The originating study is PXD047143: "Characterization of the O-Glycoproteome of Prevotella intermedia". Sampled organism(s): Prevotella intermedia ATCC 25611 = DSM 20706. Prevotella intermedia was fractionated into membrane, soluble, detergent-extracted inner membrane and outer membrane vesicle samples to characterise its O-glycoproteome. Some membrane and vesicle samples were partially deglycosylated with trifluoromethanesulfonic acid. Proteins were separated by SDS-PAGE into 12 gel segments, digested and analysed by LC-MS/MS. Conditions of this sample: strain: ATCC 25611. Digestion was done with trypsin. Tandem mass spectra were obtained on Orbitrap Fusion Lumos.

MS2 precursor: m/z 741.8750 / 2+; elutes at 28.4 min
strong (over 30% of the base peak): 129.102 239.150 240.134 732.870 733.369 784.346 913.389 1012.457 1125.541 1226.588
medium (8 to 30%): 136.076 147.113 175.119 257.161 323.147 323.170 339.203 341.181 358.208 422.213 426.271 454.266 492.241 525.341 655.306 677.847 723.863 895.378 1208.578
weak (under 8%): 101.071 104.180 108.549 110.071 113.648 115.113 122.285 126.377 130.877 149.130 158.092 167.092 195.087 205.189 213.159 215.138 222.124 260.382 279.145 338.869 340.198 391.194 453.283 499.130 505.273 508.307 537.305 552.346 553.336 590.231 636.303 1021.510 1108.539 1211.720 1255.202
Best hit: QKTLVEEYTSER
Estimated confidence: 99%
Theoretical neutral mass: 1481.7362 Da
Precursor mass error: -0.5 ppm
Explained intensity: 75%
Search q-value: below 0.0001
Order taken from the database: S10-E11
Matched peaks: 1226.588 is y10, 913.389 is y7, 1012.457 is y8, 733.369 is parent-17^2+, 732.870 is parent-18^2+, 239.150 is b2-18, 240.134 is b2-17, 1125.541 is y9, 784.346 is y6, 655.306 is y5, 175.119 is y1, 454.266 is b4-17, 341.181 is b3-17, 895.378 is y7-18, 1208.578 is y10-18, 136.076 is immonium Y, 492.241 is y4, 257.161 is b2, 358.208 is b3, 677.847 is y11^2+, 215.138 is TL internal, 553.336 is b5-17, 340.198 is b3-18, 391.194 is y3, 213.159 is LV internal, 552.346 is b5-18, 453.283 is b4-18, 158.092 is y1-17, 101.071 is a1